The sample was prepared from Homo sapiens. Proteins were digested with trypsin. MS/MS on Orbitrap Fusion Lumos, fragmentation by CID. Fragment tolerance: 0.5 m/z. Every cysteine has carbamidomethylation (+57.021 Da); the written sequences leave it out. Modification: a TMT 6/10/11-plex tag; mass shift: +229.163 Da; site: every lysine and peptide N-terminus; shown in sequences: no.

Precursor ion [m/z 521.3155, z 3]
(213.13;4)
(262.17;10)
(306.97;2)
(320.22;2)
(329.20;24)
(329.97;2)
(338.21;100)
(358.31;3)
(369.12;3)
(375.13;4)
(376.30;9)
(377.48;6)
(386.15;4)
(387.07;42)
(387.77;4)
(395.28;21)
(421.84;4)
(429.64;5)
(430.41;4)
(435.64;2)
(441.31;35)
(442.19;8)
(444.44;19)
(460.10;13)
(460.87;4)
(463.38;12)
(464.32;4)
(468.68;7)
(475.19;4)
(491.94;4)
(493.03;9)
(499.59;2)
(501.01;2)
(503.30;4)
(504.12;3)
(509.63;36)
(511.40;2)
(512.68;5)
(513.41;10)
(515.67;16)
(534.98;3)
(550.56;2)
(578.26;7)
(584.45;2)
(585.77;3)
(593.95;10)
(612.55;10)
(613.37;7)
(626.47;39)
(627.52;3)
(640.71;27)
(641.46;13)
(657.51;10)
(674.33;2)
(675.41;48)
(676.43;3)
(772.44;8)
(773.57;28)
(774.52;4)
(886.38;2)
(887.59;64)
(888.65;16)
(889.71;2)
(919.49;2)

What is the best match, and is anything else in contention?
AIVLFNPDSK
Posterior probability: 99%
Alternative assignments: none close

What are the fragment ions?
376.30 y1
463.38 y2
675.41 y4
338.21 y4++
395.28 y5++
513.41 b3
626.47 b4
773.57 b5
387.07 b5++
887.59 b6
444.44 b6++
493.03 b7++
593.95 b9++
358.31 y1-H2O
657.51 y4-H2O
772.44 y5-NH3
919.49 y6-NH3
515.67 parent-H2O+++
464.32 y2 M+1
627.52 b4 M+1
676.43 y4 M+1
774.52 b5 M+1
888.65 b6 M+1